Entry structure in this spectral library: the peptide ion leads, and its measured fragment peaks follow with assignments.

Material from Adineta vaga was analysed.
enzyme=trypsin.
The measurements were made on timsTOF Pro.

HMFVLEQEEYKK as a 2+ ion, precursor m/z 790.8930
241.109	27	a_2
254.150	16	?
269.108	100	b_2
275.208	25	y_2
357.253	20	?
358.250	17	?
367.233	49	?
378.185	15	internal MFV
385.248	37	?
388.160	15	?
398.162	37	b_3-H2O
416.178	59	b_3
421.211	18	internal EYK
438.272	37	y_3
441.216	17	?
473.273	43	?
487.252	16	a_4
515.243	56	b_4
517.197	17	?
517.245	23	?
567.317	19	y_4
582.304	14	?
583.314	19	y_9^2+
588.243	16	?
599.303	15	?
600.324	19	?
628.327	53	b_5
630.329	15	?
637.792	15	?
655.870	16	?
656.353	19	?
657.307	18	?
657.800	20	?
666.316	22	?
667.799	16	?
674.410	17	?
697.374	34	?
706.375	16	?
723.369	29	?
728.364	15	?
738.393	36	?
757.364	27	b_6
758.381	30	?
781.891	44	precursor-H2O^2+
782.381	34	precursor-NH3^2+
793.377	18	?
825.414	15	?
828.444	15	?
905.443	15	?
936.452	15	?
938.508	35	?
953.459	58	y_7
981.508	28	?
1014.476	42	b_8
1066.537	76	y_8
1098.536	26	?
1099.541	28	?
1099.561	16	?
1109.577	16	?
1143.508	25	b_9
1165.618	47	y_9
1197.605	18	?
1307.582	19	?
1312.678	60	y_10
Est. probability: 99%